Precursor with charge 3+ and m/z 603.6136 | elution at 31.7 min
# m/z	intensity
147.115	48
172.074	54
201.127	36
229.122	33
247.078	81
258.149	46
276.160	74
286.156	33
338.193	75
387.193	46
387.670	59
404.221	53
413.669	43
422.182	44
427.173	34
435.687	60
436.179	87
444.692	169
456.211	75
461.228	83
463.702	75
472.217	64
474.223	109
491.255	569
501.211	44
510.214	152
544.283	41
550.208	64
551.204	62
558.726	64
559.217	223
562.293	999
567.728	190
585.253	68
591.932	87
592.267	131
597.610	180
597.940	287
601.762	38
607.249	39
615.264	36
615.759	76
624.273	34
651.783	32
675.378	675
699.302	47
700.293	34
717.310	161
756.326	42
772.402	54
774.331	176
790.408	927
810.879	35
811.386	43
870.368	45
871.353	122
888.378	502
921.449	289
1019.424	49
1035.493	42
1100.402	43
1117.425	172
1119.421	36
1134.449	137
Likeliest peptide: IRGM(ox)ENGNMDLASQEK [90%]
Formula: C71H121N23O28S2 | Theoretical neutral mass: 1807.8193 Da | Precursor mass error: -0.2 ppm | Share of listed intensity explained: 50% | Bonds covered: 9 of 15 | From protein: Oxysterol-binding protein-related protein 2 (OSBPL2, Q9H1P3) | Position in protein: 408-423 | Precursor neutral mass: 1807.819 Da
Annotation:
y1 147.115
y2 276.160
y3 404.221
y4 491.255
y5 562.293
y6 675.378
y6(2+) 338.193
y7 790.408
y8 921.449
y8(2+) 461.228
y9 1035.493
y2-18 258.149
y3-17 387.193
y4-17 474.223
y5-18 544.283
y7-18 772.402
b4-17(2+) 229.122
int(NG) 172.074
int(MD) 247.078

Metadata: The material is from Homo sapiens. The peptide ions were fragmented by HCD.